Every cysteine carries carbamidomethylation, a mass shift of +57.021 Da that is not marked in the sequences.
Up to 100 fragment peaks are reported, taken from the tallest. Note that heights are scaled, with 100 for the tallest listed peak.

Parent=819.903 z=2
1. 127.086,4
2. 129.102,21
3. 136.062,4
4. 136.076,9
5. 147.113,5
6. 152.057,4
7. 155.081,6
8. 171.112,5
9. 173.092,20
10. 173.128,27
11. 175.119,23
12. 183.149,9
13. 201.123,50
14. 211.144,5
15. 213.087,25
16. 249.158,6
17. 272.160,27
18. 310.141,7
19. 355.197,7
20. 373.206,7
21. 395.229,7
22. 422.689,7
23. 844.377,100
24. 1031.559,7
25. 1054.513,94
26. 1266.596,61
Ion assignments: 175.119 -> y1+ | 844.377 -> y7+ | 422.689 -> y7++ | 1054.513 -> y9+ | 1266.596 -> y11+ | 201.123 -> b2+ | 272.160 -> b3+ | 373.206 -> b4+ | 355.197 -> b4-H2O+ | 173.128 -> a2+ | 155.081 -> int. AT-H2O | 173.092 -> int. AT | 183.149 -> int. PI-CO | 211.144 -> int. PI | 213.087 -> int. PD | 310.141 -> int. PDP
Likeliest peptide: SLATPDPIPEEGQER
ID confidence: 0.90
Formula: C69H111N19O27 | Explained intensity: 87% | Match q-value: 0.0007 | Source protein: Uncharacterized protein (PANT1444_LOCUS19328, A0A7S0I1G0) | Taxon: Phaeocystis antarctica | Residues the ladder does not order: S1-L2, P5-D6, P7-I8, P9-E14

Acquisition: This one is from Phaeocystis antarctica. enzyme=trypsin. The instrument was Q Exactive.